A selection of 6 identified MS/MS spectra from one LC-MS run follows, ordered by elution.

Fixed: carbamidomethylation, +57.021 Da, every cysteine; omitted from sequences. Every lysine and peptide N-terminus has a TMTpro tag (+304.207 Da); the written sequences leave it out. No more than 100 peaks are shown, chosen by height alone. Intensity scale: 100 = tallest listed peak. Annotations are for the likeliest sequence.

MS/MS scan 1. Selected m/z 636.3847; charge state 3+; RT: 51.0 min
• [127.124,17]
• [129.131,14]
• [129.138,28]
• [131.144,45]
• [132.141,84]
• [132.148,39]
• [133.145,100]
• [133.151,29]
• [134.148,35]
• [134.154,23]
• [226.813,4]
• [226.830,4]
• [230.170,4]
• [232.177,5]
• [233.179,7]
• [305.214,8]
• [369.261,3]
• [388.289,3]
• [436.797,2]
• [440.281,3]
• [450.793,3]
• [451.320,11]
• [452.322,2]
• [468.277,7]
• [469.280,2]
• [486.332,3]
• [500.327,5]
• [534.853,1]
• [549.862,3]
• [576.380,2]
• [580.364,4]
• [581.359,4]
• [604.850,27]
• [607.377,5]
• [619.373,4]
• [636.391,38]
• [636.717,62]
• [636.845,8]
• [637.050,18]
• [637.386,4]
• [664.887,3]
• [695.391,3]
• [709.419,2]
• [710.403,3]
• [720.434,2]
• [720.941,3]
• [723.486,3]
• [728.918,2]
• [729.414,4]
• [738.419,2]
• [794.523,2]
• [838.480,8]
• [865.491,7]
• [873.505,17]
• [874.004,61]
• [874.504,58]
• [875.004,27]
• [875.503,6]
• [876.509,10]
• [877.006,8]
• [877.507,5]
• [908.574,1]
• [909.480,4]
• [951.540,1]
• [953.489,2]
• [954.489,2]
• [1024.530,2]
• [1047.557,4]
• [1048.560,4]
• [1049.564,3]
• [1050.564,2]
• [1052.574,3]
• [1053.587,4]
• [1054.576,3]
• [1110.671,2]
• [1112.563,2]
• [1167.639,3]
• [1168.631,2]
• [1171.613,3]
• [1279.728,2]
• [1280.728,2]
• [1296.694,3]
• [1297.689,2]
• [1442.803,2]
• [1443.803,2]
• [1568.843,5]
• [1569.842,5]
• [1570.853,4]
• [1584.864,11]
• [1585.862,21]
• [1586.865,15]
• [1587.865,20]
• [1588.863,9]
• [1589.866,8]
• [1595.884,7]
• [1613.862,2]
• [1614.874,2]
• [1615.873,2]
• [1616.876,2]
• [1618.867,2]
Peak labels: y1 +K (451.320), y4²⁺ +NAK (534.853), y7²⁺ +LEE (720.434), b1 +Y (468.277), b2 +L (581.359), b3 +E (710.403), b5 +EN (953.489), b6 +A (1024.530), b7²⁺ +K (728.918), a1 (440.281), whole tag (305.214), tag reporter (127.124), tag reporter (129.131), tag reporter (129.138), tag reporter (131.144), tag reporter (132.141), tag reporter (132.148), tag reporter (133.145), tag reporter (133.151), tag reporter (134.148), tag reporter (134.154), y1+i (452.322), b1+i (469.280), b5+i (954.489)
Best hit: YLEENAKK, 90%
PTMs: only the fixed ones
Molecular formula: C68[13C]21H146N14[15N]6O24
Cleavages seen: 7 of 7
Observed mass: 1906.132 Da

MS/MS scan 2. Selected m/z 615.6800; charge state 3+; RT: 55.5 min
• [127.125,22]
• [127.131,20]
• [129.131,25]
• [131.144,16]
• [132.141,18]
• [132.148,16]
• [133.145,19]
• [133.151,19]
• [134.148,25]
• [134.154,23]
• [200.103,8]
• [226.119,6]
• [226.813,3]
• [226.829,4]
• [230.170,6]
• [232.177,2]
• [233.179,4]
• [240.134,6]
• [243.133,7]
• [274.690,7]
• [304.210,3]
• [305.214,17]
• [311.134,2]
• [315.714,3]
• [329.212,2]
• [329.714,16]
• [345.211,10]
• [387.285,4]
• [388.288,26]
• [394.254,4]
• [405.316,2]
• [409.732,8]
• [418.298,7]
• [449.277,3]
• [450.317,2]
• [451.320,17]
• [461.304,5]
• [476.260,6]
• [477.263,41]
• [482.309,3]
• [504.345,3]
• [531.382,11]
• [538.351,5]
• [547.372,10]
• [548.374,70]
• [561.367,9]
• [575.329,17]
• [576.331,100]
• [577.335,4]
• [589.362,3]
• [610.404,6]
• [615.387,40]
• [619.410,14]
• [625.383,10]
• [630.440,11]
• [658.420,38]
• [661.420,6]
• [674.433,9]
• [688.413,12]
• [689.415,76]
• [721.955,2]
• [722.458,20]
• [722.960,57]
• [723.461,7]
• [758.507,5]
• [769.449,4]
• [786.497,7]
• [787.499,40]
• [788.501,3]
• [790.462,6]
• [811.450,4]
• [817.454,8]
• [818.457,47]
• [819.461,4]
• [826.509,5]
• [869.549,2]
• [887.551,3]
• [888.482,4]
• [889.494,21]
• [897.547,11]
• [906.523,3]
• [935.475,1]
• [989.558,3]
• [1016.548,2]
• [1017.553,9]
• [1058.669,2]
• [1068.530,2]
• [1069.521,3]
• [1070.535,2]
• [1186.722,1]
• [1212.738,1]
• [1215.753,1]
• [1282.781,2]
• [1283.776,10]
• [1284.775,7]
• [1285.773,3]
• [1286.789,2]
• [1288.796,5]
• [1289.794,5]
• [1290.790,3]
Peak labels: y1 +K (451.320), y2 +S (538.351), y3 +S (625.383), y5 +GE (811.450), b1 +I (418.298), b2 +I (531.382), b4 +VQ (758.507), b5 +E (887.551), y7-H2O (1069.521), b5-H2O (869.549), b6-NH3 (1017.553), whole tag (305.214), tag reporter (127.125), tag reporter (127.131), tag reporter (129.131), tag reporter (131.144), tag reporter (132.141), tag reporter (132.148), tag reporter (133.145), tag reporter (133.151), tag reporter (134.148), tag reporter (134.154)
Best hit: IIVQEM[+15.9949]GESSK, 90%
PTMs: oxidation on M6
Molecular formula: C67[13C]14H139N15[15N]4O26S
Cleavages seen: 8 of 10
Observed mass: 1844.018 Da
Another precursor seems to contribute: GDVLEAQPGAKPAAPK (4+, m/z 616.12): b2 (477.263), y2 (548.374), b3 (576.331), y3 (619.410), b4 (689.415), y5 (787.499), b5 (818.457), b6 (889.494)

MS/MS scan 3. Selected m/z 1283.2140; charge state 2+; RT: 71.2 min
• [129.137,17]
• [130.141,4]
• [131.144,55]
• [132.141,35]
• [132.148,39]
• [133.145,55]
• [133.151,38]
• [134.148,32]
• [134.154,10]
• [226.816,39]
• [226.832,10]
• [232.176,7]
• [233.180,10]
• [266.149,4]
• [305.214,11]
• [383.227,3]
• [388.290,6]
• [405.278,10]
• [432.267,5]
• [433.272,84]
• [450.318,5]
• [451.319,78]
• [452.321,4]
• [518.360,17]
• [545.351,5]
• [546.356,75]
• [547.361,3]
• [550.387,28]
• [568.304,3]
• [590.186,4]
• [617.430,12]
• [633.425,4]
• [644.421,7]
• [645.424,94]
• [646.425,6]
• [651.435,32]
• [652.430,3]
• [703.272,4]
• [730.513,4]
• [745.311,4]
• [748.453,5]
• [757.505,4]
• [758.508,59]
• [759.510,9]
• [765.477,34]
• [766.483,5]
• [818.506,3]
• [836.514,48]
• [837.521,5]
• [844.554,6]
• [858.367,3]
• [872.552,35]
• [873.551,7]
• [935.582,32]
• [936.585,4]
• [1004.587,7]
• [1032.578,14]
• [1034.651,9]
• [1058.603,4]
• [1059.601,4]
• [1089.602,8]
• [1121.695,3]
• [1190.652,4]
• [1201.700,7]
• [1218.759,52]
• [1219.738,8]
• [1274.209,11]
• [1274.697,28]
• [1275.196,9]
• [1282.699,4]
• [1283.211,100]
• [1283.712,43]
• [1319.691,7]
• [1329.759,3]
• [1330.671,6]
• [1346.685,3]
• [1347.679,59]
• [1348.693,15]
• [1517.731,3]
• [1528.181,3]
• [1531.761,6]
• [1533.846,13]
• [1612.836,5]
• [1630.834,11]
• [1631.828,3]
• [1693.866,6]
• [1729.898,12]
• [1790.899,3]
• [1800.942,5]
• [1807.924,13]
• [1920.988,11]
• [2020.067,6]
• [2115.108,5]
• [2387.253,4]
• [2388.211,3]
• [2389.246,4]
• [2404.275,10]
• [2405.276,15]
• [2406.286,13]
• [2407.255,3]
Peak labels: y1 +K (451.319), y2 +V (550.387), y3 +T (651.435), y4 +N (765.477), y5 +A (836.514), y6 +V (935.582), y7 +V (1034.651), y12 (1533.846), y13 +C (1693.866), y14 +N (1807.924), y15 +L (1920.988), y16 +V (2020.067), b1 +Q (433.272), b2 +I (546.356), b3 +V (645.424), b4 +L (758.508), b5 +N (872.552), b6 +C (1032.578), b7 +G (1089.602), b9 +EE (1347.679), b11 +PS (1531.761), b12 +V (1630.834), b13 +V (1729.898), b14 +A (1800.942), b17 +NTV (2115.108), y3-H2O (633.425), y4-NH3 (748.453), y5-H2O (818.506), y9-NH3 (1201.700), y10-H2O (1329.759), y14-NH3 (1790.899), b9-NH3 (1330.671), b12-H2O (1612.836), a1 (405.278), a2 (518.360), a3 (617.430), a4 (730.513), a5 (844.554), a6 (1004.587), a9 (1319.691), precursor-H2O²⁺ (1274.209), precursor-NH3²⁺ (1274.697), precursor²⁺ (1283.211), internal-PSVV (383.227), internal-PSVVAN (568.304), whole tag (305.214), tag reporter (129.137), tag reporter (130.141), tag reporter (131.144), tag reporter (132.141), tag reporter (132.148), tag reporter (133.145), tag reporter (133.151), tag reporter (134.148), tag reporter (134.154), y1+i (452.321), b2+i (547.361), b3+i (646.425), b4+i (759.510), y4+i (766.483), y5+i (837.521), b5+i (873.551), y6+i (936.585), precursor-NH3²⁺+i (1275.196), precursor²⁺+i (1283.712), b9+i (1348.693), b12+i (1631.828)
Best hit: QIVLNCGEEPSVVANTVK, 99%
PTMs: only the fixed ones
Molecular formula: C99[13C]14H191N25[15N]4O35S
Cleavages seen: 15 of 17
Observed mass: 2564.413 Da

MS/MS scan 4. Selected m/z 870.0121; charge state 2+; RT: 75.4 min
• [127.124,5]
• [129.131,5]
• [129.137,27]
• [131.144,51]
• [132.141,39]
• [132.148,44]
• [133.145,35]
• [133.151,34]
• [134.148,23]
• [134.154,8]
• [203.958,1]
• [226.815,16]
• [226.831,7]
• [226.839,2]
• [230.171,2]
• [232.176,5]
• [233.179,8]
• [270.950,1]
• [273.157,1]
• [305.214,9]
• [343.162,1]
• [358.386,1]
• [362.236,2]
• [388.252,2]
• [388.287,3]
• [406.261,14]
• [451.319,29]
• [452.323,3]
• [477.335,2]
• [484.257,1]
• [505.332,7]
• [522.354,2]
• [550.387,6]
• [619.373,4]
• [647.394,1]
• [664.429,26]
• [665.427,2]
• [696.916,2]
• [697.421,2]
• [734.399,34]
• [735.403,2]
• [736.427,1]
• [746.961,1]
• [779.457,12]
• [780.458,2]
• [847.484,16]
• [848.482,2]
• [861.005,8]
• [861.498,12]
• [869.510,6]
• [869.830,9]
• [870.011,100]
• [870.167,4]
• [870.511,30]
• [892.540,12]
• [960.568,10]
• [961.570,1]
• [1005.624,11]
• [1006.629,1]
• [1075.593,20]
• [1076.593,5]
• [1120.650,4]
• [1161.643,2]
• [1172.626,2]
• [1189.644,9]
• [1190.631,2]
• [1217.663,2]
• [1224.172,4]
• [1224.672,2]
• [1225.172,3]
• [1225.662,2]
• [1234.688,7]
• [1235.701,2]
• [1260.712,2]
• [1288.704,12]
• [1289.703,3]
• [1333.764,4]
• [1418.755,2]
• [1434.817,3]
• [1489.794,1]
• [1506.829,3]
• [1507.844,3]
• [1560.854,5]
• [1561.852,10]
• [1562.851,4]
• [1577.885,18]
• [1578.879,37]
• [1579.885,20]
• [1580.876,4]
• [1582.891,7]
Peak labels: y1 +K (451.319), y2 +V (550.387), y3 +N (664.429), y4 +D (779.457), y5 +L (892.540), y6 +I (1005.624), y7 +D (1120.650), y8 +N (1234.688), y9 +V (1333.764), b1 +T (406.261), b2 +V (505.332), b3 +N (619.373), b4 +D (734.399), b5 +I (847.484), b6 +L (960.568), b7 +D (1075.593), b8 +N (1189.644), b9 +V (1288.704), y8-NH3 (1217.663), a2 (477.335), a8 (1161.643), a9 (1260.712), precursor-H2O²⁺ (861.005), precursor-NH3²⁺ (861.498), precursor²⁺ (870.011), internal-NDI (343.162), whole tag (305.214), tag reporter (127.124), tag reporter (129.131), tag reporter (129.137), tag reporter (131.144), tag reporter (132.141), tag reporter (132.148), tag reporter (133.145), tag reporter (133.151), tag reporter (134.148), tag reporter (134.154), y1+i (452.323), y3+i (665.427), b4+i (735.403), y4+i (780.458), b5+i (848.482), precursor²⁺+i (870.511), b6+i (961.570), y6+i (1006.629), b7+i (1076.593), y8+i (1235.701), b9+i (1289.703)
Best hit: TVNDILDNVK, 99%
PTMs: only the fixed ones
Molecular formula: C64[13C]14H133N15[15N]4O24
Cleavages seen: 9 of 9
Observed mass: 1738.010 Da

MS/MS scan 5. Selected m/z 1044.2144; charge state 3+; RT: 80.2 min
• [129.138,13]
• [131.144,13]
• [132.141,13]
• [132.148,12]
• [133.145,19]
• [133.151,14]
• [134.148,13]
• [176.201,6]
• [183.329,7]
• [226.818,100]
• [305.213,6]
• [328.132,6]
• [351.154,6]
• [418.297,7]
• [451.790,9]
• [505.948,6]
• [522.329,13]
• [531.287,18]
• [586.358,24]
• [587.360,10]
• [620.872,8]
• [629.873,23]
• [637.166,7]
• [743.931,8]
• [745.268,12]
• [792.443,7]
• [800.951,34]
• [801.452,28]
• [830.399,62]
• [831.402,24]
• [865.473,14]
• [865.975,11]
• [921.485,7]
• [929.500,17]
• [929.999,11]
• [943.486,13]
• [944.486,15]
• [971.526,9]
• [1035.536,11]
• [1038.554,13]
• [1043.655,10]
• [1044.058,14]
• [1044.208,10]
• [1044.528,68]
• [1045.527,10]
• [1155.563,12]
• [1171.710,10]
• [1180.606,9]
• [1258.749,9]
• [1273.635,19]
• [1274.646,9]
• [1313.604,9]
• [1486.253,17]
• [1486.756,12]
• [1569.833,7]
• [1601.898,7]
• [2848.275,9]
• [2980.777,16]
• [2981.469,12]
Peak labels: y4 (531.287), y7 +PSD (830.399), y8 +L (943.486), y11 +TQT (1273.635), b6²⁺ (522.329), b7 +Q (1171.710), b7²⁺ (586.358), b8 +S (1258.749), b8²⁺ (629.873), b11²⁺ +IND (800.951), b12²⁺ +E (865.473), b13²⁺ +Q (929.500), y10-NH3 (1155.563), b8-H2O²⁺ (620.872), b11-NH3²⁺ (792.443), b15-NH3²⁺ (1035.536), precursor³⁺ (1044.208), whole tag (305.213), tag reporter (129.138), tag reporter (131.144), tag reporter (132.141), tag reporter (132.148), tag reporter (133.145), tag reporter (133.151), tag reporter (134.148), b11²⁺+i (801.452), y7+i (831.402), b12²⁺+i (865.975), b13²⁺+i (929.999), y8+i (944.486), y11+i (1274.646)
Best hit: RLENLLQSINDEQTQTLPSDELNR, 90%
PTMs: only the fixed ones
Molecular formula: C125[13C]7H221N37[15N]2O48
Cleavages seen: 9 of 23
Observed mass: 3129.621 Da

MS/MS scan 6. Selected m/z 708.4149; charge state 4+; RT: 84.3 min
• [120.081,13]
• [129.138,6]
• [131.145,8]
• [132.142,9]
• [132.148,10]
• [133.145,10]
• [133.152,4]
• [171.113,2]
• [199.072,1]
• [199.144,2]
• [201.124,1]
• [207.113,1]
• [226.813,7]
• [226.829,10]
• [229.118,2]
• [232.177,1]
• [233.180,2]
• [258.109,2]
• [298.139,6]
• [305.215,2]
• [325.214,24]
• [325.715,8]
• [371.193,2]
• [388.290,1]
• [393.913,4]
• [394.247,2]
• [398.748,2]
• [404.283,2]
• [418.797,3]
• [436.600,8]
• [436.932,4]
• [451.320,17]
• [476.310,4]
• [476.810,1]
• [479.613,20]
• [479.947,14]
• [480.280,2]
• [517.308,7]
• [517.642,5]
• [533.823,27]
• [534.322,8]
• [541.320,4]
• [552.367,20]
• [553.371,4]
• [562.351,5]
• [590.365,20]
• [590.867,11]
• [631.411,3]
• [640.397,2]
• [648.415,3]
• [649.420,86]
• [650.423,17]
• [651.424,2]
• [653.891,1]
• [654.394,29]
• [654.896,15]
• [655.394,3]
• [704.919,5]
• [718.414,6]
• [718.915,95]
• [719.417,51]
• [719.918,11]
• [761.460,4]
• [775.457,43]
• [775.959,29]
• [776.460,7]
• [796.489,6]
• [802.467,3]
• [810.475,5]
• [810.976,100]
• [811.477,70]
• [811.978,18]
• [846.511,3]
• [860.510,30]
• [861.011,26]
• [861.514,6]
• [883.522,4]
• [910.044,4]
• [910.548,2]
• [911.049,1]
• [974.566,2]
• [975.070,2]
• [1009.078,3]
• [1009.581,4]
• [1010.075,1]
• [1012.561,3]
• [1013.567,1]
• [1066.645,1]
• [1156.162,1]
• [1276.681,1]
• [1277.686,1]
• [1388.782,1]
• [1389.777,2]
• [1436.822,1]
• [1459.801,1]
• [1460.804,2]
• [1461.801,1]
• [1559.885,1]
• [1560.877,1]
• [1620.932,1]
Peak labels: y1 +K (451.320), y2 +T (552.367), y3 +P (649.420), y3²⁺ (325.214), y4 +F (796.489), y4²⁺ (398.748), y5 +S (883.522), y6 +E (1012.561), b1 +V (404.283), b2²⁺ +K (418.797), b3²⁺ +D (476.310), b4 +D (1066.645), b4²⁺ (533.823), b5²⁺ +L (590.365), b6²⁺ +Q (654.394), b7 +E (1436.822), b7²⁺ (718.915), b8²⁺ +L (775.457), b9 +A (1620.932), b9²⁺ (810.976), b10²⁺ +V (860.510), b11²⁺ +V (910.044), b12²⁺ +E (974.566), y3-H2O (631.411), b9-NH3²⁺ (802.467), b13-H2O²⁺ (1009.078), internal-AV (171.113), internal-VV (199.144), internal-DL-CO (201.124), internal-DL (229.118), internal-QE (258.109), internal-LQE (371.193), F immonium (120.081), whole tag (305.215), tag reporter (129.138), tag reporter (131.145), tag reporter (132.142), tag reporter (132.148), tag reporter (133.145), tag reporter (133.152), y3²⁺+i (325.715), b3²⁺+i (476.810), b4²⁺+i (534.322), y2+i (553.371), b5²⁺+i (590.867), y3+i (650.423), y3+2i (651.424), b6²⁺+i (654.896), b6²⁺+2i (655.394), b7²⁺+i (719.417), b7²⁺+2i (719.918), b8²⁺+i (775.959), b8²⁺+2i (776.460), b9²⁺+i (811.477), b9²⁺+2i (811.978), b10²⁺+i (861.011), b10²⁺+2i (861.514), b11²⁺+i (910.548), b11²⁺+2i (911.049), b12²⁺+i (975.070), b13-H2O²⁺+i (1009.581), b13-H2O²⁺+2i (1010.075), y6+i (1013.567)
Best hit: VKDDLQELAVVESFPTK, 99%
PTMs: only the fixed ones
Molecular formula: C110[13C]21H215N23[15N]6O38
Cleavages seen: 16 of 16
Observed mass: 2829.630 Da

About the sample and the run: Digest: trypsin. Mass spectrometer: Orbitrap Fusion Lumos.